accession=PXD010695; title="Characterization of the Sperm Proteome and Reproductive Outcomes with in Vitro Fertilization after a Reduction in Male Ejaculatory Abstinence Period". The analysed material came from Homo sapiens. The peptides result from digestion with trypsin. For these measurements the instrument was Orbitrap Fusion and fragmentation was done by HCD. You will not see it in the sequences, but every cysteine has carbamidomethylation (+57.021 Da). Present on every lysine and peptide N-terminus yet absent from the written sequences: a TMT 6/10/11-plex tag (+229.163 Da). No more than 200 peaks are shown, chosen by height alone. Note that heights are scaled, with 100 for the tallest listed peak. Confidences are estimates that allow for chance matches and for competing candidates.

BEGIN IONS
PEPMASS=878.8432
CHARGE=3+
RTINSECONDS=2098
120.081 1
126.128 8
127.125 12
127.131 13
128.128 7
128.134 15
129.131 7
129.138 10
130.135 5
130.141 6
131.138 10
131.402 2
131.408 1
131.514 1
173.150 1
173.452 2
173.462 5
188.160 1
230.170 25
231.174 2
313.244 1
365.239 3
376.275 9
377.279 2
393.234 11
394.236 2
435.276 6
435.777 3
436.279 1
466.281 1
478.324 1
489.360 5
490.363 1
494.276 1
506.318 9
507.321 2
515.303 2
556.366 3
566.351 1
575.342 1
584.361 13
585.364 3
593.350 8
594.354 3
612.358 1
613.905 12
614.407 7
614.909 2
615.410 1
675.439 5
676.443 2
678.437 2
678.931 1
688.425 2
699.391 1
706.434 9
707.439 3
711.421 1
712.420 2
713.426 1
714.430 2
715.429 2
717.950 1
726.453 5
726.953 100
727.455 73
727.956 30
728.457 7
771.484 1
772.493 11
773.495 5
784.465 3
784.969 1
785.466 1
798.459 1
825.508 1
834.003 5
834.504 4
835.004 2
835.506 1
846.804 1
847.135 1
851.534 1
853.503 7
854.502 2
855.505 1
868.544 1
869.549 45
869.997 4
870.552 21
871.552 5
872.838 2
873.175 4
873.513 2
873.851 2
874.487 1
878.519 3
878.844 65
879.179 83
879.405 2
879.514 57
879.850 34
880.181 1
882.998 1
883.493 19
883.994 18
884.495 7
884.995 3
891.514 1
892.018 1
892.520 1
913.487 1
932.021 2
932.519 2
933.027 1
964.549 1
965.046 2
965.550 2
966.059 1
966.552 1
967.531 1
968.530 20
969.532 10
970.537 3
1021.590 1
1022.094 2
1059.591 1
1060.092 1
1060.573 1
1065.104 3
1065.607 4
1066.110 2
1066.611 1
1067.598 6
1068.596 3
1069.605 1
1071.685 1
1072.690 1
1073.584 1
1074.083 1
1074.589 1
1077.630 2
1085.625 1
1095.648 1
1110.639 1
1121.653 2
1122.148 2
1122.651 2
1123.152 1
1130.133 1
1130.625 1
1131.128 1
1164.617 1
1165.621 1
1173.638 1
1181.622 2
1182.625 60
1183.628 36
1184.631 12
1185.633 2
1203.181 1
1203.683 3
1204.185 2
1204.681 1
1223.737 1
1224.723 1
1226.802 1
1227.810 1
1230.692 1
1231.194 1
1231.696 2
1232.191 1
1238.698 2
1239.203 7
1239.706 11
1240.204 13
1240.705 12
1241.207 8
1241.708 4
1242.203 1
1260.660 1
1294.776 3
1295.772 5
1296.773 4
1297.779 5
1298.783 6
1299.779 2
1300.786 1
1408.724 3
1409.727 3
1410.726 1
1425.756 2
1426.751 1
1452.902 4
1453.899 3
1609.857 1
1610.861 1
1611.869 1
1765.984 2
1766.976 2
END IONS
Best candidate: YLSLFDVDPEKPPWLK (confidence 0.99)
Modifications: only the fixed ones
Chemical formula: C119[13C]12H199N22[15N]3O31
Error: +0.0 ppm
Intensity explained: 86%
Bond coverage: 14 of 15
From protein: Fibrous sheath-interacting protein 2 (FSIP2, Q5CZC0)
Location: 1232-1247
Residues whose order the peaks leave open: P9-E10
Identified fragments: 120.081 (imm F), 126.128 (tag reporter), 127.125 (tag reporter), 127.131 (tag reporter), 128.128 (tag reporter), 128.134 (tag reporter), 129.131 (tag reporter), 129.138 (tag reporter), 130.135 (tag reporter), 130.141 (tag reporter), 131.138 (tag reporter), 230.170 (cleaved tag), 231.174 (cleaved tag 13C), 365.239 (a_1), 376.275 (y_1), 377.279 (y_1 13C), 393.234 (b_1), 394.236 (b_1 13C), 435.276 (y_5²⁺), 435.777 (y_5²⁺ 13C), 436.279 (y_5²⁺ 13C2), 478.324 (a_2), 489.360 (y_2), 490.363 (y_2 13C), 494.276 (internal PPWL), 506.318 (b_2), 507.321 (b_2 13C), 566.351 (internal PEK-H2O), 575.342 (b_3-H2O), 584.361 (internal PEK), 585.364 (internal PEK 13C), 593.350 (b_3), 594.354 (b_3 13C), 613.905 (y_6²⁺), 614.407 (y_6²⁺ 13C), 614.909 (y_6²⁺ 13C2), 615.410 (y_6²⁺ 13C3), 675.439 (y_3), 676.443 (y_3 13C), 678.437 (a_4), 688.425 (b_4-H2O), 699.391 (internal DPEK), 706.434 (b_4), 707.439 (b_4 13C), 717.950 (y_8-H2O²⁺), 726.953 (y_8²⁺), 727.455 (y_8²⁺ 13C), 727.956 (y_8²⁺ 13C2), 728.457 (y_8²⁺ 13C3), 772.493 (y_4), 773.495 (y_4 13C), 784.465 (y_9²⁺), 784.969 (y_9²⁺ 13C), 785.466 (y_9²⁺ 13C2), 825.508 (a_5), 834.003 (y_10²⁺), 834.504 (y_10²⁺ 13C), 835.004 (y_10²⁺ 13C2), 835.506 (y_10²⁺ 13C3), 853.503 (b_5), 854.502 (b_5 13C), 855.505 (b_5 13C2), 869.549 (y_5), 870.552 (y_5 13C), 871.552 (y_5 13C2), 872.838 (prec-H2O³⁺), 873.175 (prec-NH3³⁺), 873.513 (prec-NH3³⁺ 13C), 873.851 (prec-NH3³⁺ 13C2), 874.487 (b_11-H2O²⁺), 878.844 (prec³⁺), 879.179 (prec³⁺ 13C), 879.514 (prec³⁺ 13C2), 879.850 (prec³⁺ 13C3), 882.998 (y_11-NH3²⁺), 883.493 (b_11²⁺), 883.994 (b_11²⁺ 13C), 884.495 (b_11²⁺ 13C2), 884.995 (b_11²⁺ 13C3), 891.514 (y_11²⁺), 892.018 (y_11²⁺ 13C), 892.520 (y_11²⁺ 13C2), 932.021 (b_12²⁺), 932.519 (b_12²⁺ 13C), 933.027 (b_12²⁺ 13C2), 964.549 (internal PEKPPW), 965.046 (y_12²⁺), 965.550 (y_12²⁺ 13C), 966.059 (y_12²⁺ 13C2), 968.530 (b_6), 969.532 (b_6 13C), 970.537 (b_6 13C2), 1021.590 (y_13²⁺), 1022.094 (y_13²⁺ 13C), 1065.104 (y_14²⁺), 1065.607 (y_14²⁺ 13C), 1066.110 (y_14²⁺ 13C2), 1066.611 (y_14²⁺ 13C3), 1067.598 (b_7), 1068.596 (b_7 13C), 1069.605 (b_7 13C2), 1073.584 (b_14²⁺), 1074.083 (b_14²⁺ 13C), 1074.589 (b_14²⁺ 13C2), 1121.653 (y_15²⁺), 1122.148 (y_15²⁺ 13C), 1122.651 (y_15²⁺ 13C2), 1123.152 (y_15²⁺ 13C3), 1130.133 (b_15²⁺), 1164.617 (b_8-H2O), 1165.621 (b_8-H2O 13C), 1182.625 (b_8), 1183.628 (b_8 13C), 1184.631 (b_8 13C2), 1185.633 (b_8 13C3), 1226.802 (y_6), 1227.810 (y_6 13C), 1408.724 (b_10), 1409.727 (b_10 13C), 1410.726 (b_10 13C2), 1452.902 (y_8), 1453.899 (y_8 13C), 1765.984 (b_11), 1766.976 (b_11 13C)